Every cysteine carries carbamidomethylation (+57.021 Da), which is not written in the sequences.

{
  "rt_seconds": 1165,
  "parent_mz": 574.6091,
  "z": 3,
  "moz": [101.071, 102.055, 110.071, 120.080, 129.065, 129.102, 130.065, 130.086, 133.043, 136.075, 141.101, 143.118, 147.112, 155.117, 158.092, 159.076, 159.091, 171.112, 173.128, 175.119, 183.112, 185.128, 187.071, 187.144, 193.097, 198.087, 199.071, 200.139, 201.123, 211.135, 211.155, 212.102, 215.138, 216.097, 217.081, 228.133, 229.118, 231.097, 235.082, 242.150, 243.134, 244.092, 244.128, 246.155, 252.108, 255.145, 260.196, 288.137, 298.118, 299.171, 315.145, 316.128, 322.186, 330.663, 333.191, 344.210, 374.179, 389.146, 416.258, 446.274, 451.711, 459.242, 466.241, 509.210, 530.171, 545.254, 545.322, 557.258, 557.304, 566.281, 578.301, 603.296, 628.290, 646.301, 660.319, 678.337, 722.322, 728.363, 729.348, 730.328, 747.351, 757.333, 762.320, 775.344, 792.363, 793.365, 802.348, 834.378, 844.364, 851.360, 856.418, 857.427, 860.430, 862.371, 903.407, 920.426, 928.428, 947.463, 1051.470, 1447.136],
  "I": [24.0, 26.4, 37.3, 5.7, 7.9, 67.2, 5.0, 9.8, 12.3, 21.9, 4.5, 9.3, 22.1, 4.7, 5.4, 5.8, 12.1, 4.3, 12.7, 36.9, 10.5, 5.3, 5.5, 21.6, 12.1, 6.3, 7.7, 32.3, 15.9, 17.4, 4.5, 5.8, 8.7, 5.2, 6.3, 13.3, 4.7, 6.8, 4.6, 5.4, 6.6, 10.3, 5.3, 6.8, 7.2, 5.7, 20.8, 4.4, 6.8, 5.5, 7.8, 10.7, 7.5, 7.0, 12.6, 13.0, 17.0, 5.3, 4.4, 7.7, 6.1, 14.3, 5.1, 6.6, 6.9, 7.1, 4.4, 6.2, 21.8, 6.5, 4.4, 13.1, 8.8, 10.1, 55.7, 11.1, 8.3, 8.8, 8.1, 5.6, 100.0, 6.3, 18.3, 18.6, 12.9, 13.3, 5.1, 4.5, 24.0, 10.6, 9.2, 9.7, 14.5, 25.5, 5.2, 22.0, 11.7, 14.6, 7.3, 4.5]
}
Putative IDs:
- KVDSDTESLSGGSHFR: confident
Modified residues: none; Elemental formula: C71H112N22O28; Monoisotopic mass: 1720.8016 Da; Precursor error: +2.2 ppm; Bond coverage: 10 of 15; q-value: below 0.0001; Precursor neutral mass: 1720.805 Da
Interpreted peaks:
ion	m/z
y7	747.35
y6	660.32
Imm-H	110.07
y1	175.12
Imm-E	102.06
b8	862.37
b8-18	844.36
b7	775.34
y7(2+)	374.18
y9	947.46
y8	860.43
y3	459.24
y5	603.30
b6	646.30
b6-18	628.29
b6-17(2+)	315.15
y2	322.19
b5	545.25
y6(2+)	330.66
b7-18	757.33
Imm-F	120.08
y7-17	730.33
y1-17	158.09
a8	834.38

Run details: Biological source: Actinia fragacea. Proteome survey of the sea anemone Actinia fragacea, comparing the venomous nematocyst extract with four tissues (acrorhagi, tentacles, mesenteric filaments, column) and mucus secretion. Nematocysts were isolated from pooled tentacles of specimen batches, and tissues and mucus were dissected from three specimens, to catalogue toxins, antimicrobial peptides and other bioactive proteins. Sample details: material: nematocysts; extract: SDT buffer protein extract, trypsin digest. Digestion was done with trypsin. For these measurements the instrument was Q Exactive HF.